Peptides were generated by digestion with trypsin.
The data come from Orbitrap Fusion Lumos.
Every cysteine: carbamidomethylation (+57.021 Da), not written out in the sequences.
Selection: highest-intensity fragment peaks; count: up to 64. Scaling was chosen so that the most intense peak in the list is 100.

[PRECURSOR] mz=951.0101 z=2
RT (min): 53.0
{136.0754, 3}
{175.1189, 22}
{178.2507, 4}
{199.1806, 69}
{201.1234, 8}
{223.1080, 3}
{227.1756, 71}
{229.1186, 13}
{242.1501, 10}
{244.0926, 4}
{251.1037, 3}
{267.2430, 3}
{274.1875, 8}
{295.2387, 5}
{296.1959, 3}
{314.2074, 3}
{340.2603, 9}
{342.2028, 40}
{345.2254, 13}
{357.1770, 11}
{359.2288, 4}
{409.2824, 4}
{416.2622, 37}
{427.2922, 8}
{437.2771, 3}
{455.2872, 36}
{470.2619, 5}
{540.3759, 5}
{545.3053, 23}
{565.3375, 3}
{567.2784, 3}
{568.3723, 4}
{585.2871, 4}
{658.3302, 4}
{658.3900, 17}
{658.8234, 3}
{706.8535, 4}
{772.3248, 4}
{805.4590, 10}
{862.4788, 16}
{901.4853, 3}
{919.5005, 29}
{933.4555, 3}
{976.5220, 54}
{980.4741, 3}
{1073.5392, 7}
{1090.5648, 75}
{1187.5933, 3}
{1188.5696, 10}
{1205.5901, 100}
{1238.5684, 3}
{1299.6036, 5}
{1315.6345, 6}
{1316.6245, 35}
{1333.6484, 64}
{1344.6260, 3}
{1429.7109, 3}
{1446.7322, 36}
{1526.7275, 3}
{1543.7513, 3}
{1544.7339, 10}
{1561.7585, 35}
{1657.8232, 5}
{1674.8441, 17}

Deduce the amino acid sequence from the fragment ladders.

Since the precursor at m/z 951.0101 has charge 2+, its neutral mass is 1900.006 Da.

Stepping through the y ions from the C-terminus, beginning from water plus a proton (19.018):
y1 175.1189: +156.1011 = R
y2 274.1875: +99.0686 = V
y3 345.2254: +71.0379 = A
y4 416.2622: +71.0368 = A
y5 545.3053: +129.0431 = E
y6 658.3900: +113.0847 = L/I
y7 805.4590: +147.0690 = F
y8 862.4788: +57.0198 = G
y9 919.5005: +57.0217 = G
y10 976.5220: +57.0215 = G
y11 1090.5648: +114.0428 = N
y12 1205.5901: +115.0253 = D
y13 1333.6484: +128.0583 = Q
y14 1446.7322: +113.0838 = L/I
y15 1561.7585: +115.0263 = D
y16 1674.8441: +113.0856 = L/I
Beyond the last y ion, up to the whole peptide (MH+): 226.17 = perhaps L/I + L/I

b series, reading in from the N-terminus, initial value a proton (1.007):
b2 227.1756: +226.1683 = perhaps L/I + L/I
b3 340.2603: +113.0847 = L/I
b4 455.2872: +115.0269 = D
b5 568.3723: +113.0851 = L/I

Sequence with mass gaps: <226.1683>LDLQDNGGGFLEAAVR. L = Leu or Ile.

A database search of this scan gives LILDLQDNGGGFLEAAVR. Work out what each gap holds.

LI accounts for the 226.1683 gap (calc. 226.168).
Its calculated mass is 1900.005 Da, and the precursor gives 1900.006.

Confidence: firm, 99%
Peak assignments: 175.1189 -> y1; 199.1806 -> a2; 201.1234 -> int LD-28; 227.1756 -> b2; 229.1186 -> int LD; 242.1501 -> int LQ; 244.0926 -> int QD; 274.1875 -> y2; 340.2603 -> b3; 342.2028 -> int ILD; 345.2254 -> y3; 357.1770 -> int DLQ; 416.2622 -> y4; 427.2922 -> a4; 437.2771 -> b4-18; 455.2872 -> b4; 470.2619 -> int LDLQ; 540.3759 -> a5; 545.3053 -> y5; 568.3723 -> b5; 658.3302 -> y13-18^2; 658.3900 -> y6; 805.4590 -> y7; 862.4788 -> y8; 901.4853 -> y9-18; 919.5005 -> y9; 976.5220 -> y10; 1073.5392 -> y11-17; 1090.5648 -> y11; 1188.5696 -> y12-17; 1205.5901 -> y12; 1315.6345 -> y13-18; 1316.6245 -> y13-17; 1333.6484 -> y13; 1429.7109 -> y14-17; 1446.7322 -> y14; 1543.7513 -> y15-18; 1544.7339 -> y15-17; 1561.7585 -> y15; 1657.8232 -> y16-17; 1674.8441 -> y16